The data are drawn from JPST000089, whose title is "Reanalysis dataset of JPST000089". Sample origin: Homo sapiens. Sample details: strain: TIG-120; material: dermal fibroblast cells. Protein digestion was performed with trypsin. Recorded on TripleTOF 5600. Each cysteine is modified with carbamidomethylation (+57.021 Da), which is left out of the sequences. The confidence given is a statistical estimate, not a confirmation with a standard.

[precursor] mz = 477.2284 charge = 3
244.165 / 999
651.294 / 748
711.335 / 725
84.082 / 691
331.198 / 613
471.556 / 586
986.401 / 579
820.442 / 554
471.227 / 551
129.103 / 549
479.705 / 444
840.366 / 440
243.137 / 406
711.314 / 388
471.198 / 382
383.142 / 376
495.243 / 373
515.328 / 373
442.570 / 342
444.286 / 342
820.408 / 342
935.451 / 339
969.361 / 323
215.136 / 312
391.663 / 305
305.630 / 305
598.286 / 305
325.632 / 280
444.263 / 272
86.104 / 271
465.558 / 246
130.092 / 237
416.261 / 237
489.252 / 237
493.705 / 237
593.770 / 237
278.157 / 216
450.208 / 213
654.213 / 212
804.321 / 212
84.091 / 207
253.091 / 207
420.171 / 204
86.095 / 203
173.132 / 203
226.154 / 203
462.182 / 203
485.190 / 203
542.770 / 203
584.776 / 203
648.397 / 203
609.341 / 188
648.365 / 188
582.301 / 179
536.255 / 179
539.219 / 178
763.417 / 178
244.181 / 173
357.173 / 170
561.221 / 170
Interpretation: KNDHDGDGFISPK - 0.99
Mods: none | Precursor mass error: +0.0 ppm | Intensity explained: 48% | Cleavages seen: 8 of 12 | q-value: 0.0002 | Species: Homo sapiens | Measured neutral mass: 1428.663 Da | Residues the ladder does not order: N2-H4, G6-D7, P12-K13
Annotation: 84.082 immonium K-NH3 | 86.095 immonium L/I | 129.103 y1-H2O | 226.154 y2-H2O | 244.165 y2 | 305.630 b5 2+ | 325.632 b6-NH3 2+ | 331.198 y3 | 383.142 b7-NH3 2+ | 391.663 b7 2+ | 420.171 b8 2+ | 444.286 y4 | 471.227 precursor-H2O 3+ | 471.556 precursor-NH3 3+ | 485.190 b9-NH3 2+ | 493.705 b9 2+ | 593.770 b11 2+ | 648.365 y6 | 651.294 y12 2+ | 820.408 y8 | 935.451 y9 | 969.361 b9-NH3 | 986.401 b9